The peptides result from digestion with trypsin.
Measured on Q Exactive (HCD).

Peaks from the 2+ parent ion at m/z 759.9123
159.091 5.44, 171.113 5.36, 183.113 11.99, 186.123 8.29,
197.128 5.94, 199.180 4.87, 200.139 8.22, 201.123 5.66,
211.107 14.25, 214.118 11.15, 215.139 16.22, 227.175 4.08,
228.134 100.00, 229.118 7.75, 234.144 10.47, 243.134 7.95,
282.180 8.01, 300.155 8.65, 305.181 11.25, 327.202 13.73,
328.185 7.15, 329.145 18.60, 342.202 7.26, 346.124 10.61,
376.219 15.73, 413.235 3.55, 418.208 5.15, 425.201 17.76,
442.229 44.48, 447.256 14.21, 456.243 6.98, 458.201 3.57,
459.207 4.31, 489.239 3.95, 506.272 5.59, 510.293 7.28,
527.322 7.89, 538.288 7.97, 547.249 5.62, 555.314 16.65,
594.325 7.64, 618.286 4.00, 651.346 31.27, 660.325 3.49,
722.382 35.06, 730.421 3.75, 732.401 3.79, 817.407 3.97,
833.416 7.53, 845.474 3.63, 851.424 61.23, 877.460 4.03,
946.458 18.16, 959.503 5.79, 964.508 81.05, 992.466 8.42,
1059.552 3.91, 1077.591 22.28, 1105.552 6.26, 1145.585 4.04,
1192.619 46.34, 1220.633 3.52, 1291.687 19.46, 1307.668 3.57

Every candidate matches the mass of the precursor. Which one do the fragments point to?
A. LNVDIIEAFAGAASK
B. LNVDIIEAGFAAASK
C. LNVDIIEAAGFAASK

Which one? B, LNVDIIEAGFAAASK. Count of matched b and y ions: 14 for A, 16 for B and 14 for C.

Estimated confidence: 99%
Assigned peaks:
234.144 y2
305.181 y3
376.219 y4
447.256 y5
594.325 y6
651.346 y7
722.382 y8
851.424 y9
964.508 y10
1077.591 y11
1192.619 y12
1291.687 y13
228.134 b2
327.202 b3
442.229 b4
555.314 b5
833.416 y9-H2O
211.107 b2-NH3
425.201 b4-NH3
538.288 b5-NH3
200.139 a2
527.322 a5
186.123 NV-CO internal
199.180 II-CO internal
201.123 DI-CO internal
214.118 NV internal
215.139 IE-CO internal
227.175 II internal
229.118 DI internal
243.134 IE internal
328.185 VDI internal
329.145 NVD internal
342.202 DII internal